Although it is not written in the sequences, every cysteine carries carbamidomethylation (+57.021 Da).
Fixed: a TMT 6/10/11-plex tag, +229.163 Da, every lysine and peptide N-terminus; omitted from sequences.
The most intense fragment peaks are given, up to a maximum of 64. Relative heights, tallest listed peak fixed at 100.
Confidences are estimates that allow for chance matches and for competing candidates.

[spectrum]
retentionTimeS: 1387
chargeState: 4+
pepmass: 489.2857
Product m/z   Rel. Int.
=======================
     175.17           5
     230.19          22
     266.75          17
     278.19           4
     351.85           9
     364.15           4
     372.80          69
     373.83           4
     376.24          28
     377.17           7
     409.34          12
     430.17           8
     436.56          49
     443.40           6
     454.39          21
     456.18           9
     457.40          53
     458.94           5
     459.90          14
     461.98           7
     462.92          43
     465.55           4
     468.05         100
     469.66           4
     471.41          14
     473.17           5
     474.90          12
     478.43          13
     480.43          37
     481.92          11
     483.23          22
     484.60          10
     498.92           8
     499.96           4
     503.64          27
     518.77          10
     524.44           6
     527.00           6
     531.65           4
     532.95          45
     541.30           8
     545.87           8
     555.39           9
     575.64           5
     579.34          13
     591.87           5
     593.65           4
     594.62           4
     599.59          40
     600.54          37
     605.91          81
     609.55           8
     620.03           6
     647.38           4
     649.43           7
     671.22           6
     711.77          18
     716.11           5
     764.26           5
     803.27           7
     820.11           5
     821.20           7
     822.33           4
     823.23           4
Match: TKTEYEPDRK (confidence 0.99)
Modifications: only the fixed ones
Elemental formula: C78[13C]12H147N18[15N]3O26
Precursor mass error: -0.1 ppm
Share of listed intensity explained: 25%
Bond coverage: 6 of 9
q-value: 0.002
Organism: Mus musculus
Peak labels: 266.75 -> y2^2, 372.80 -> y4^2, 376.24 -> y1, 377.17 -> y1 iso1, 459.90 -> b4^2, 518.77 -> y6^2, 541.30 -> b5^2, 605.91 -> b6^2, 647.38 -> y3, 711.77 -> b8^2

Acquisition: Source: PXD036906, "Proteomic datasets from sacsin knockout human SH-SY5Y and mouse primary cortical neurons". Sample source (organism): Mus musculus. Protein cleavage by trypsin. Fragmentation method: CID. Fragments were measured at unit resolution, so match them within 0.5 m/z.